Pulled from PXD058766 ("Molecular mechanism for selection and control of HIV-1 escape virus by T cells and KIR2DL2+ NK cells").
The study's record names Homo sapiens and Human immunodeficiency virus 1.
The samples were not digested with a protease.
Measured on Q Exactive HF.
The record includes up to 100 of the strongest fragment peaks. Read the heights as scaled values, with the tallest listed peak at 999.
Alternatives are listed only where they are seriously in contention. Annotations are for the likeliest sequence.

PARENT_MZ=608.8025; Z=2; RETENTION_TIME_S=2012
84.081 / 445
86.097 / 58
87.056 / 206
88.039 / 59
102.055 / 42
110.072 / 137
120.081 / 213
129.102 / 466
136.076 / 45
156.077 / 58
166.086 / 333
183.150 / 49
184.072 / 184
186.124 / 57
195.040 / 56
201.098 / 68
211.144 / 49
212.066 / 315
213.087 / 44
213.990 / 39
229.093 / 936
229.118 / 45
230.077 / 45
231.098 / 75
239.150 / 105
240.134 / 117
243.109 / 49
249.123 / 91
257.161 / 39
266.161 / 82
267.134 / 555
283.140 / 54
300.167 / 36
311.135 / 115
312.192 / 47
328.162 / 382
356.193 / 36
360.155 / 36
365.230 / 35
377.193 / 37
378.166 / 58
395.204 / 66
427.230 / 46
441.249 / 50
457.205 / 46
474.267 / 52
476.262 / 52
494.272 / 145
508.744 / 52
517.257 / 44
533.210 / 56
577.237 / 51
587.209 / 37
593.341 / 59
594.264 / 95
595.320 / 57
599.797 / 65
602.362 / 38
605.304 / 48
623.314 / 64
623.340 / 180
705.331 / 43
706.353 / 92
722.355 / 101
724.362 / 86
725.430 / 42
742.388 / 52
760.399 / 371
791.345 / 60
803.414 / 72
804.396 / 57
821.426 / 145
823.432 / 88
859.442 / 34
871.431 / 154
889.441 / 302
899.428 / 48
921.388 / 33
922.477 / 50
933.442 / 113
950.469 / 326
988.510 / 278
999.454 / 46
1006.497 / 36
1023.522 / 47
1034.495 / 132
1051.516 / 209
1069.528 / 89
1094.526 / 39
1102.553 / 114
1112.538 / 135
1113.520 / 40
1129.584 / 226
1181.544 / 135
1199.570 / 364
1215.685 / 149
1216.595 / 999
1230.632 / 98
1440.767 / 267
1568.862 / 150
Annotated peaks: y1 +F = 166.086 | y2 +T = 267.134 | y5 +KVE = 623.340 | y6 +H = 760.399 | y7 +E = 889.441 | y8 +V = 988.510 | y9 +N = 1102.553 | b2 +NN = 229.093 | b3 +V = 328.162 | b4 +E = 457.205 | b5 +H = 594.264 | b6 +K = 722.355 | b7 +V = 821.426 | b8 +E = 950.469 | b9 +T = 1051.516 | y2-H2O = 249.123 | y3-H2O = 378.166 | y6-H2O = 742.388 | y7-H2O = 871.431 | b2-NH3 = 212.066 | b3-NH3 = 311.135 | b5-NH3 = 577.237 | b6-NH3 = 705.331 | b7-H2O = 803.414 | b7-NH3 = 804.396 | b8-NH3 = 933.442 | b9-NH3 = 1034.495 | b9-H2O++ = 517.257 | a1 = 87.056 | a2 = 201.098 | a3 = 300.167 | a8 = 922.477 | a9 = 1023.522 | prec-H2O++ = 599.797 | prec = 1216.595 | ET-H2O internal = 213.087 | VE internal = 229.118 | ET internal = 231.098 | HK internal = 266.161 | HKV internal = 365.230 | EHK-H2O internal = 377.193 | EHK internal = 395.204 | VEHK internal = 494.272 | imm. K-NH3 = 84.081 | imm. E = 102.055 | imm. H = 110.072 | imm. F = 120.081
Proposed sequence: NNVEHKVETF
Conf.: 99%
Elemental formula: C53H81N15O18
Precursor mass error: +1.7 ppm
Cleavages seen: 9 of 9
Taxon: Homo sapiens
Observed mass: 1215.590 Da